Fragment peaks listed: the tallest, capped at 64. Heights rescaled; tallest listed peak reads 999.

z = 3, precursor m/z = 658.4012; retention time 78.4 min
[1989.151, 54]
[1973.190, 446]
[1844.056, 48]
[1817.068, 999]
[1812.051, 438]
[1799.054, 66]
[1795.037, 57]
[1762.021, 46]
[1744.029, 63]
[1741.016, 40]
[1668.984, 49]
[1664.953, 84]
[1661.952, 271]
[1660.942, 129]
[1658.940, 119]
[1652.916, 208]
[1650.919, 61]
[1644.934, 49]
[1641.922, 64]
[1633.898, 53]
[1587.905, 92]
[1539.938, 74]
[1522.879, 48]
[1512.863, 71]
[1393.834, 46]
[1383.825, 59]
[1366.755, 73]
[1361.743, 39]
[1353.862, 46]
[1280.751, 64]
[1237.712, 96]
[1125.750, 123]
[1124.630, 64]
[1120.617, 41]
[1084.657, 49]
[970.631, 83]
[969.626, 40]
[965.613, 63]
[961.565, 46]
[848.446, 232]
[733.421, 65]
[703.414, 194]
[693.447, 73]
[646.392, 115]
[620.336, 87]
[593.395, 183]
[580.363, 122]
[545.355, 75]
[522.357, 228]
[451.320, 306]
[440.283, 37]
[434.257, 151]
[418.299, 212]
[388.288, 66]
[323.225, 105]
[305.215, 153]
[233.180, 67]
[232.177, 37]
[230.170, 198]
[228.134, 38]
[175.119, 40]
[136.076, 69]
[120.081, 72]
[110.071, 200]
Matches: {"[TMTpro]-EWLDK[TMTpro]IEK[TMTpro]": "almost certain, 99%"}
Mods: a TMTpro tag on the N-terminus, a TMTpro tag on K5 and a TMTpro tag on K8
Chemical formula: C73[13C]21H152N14[15N]6O24
Precursor mass error: +0.1 ppm
Explained intensity: 27%
Backbone bonds with an ion: 7 of 7
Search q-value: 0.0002
Species: Rattus norvegicus
Precursor neutral mass: 1972.182 Da
Order not fixed by the main ion series: none
Identified fragments: y1 +K[TMTpro] at 451.320, y2 +E at 580.363, y3 +I at 693.447, y4 +K[TMTpro] at 1125.750, y6 +LD at 1353.862, y7 +W at 1539.938, b1 +[TMTpro]-E at 434.257, b2 +W at 620.336, b3 +L at 733.421, b4 +D at 848.446, b5 +K[TMTpro] at 1280.751, b6 +I at 1393.834, b7 +E at 1522.879, precursor at 1973.190, intact tag at 305.215

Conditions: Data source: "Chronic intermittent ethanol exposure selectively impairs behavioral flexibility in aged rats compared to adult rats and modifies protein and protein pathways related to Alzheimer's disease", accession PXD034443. The material is from Rattus norvegicus. Sample details: material: hippocampus; time: young adult (8 weeks old at start); tmt mix: ethanol gavage and water gavage rats; fraction: 9. Digestion protease: trypsin. Instrument used: Q Exactive HF.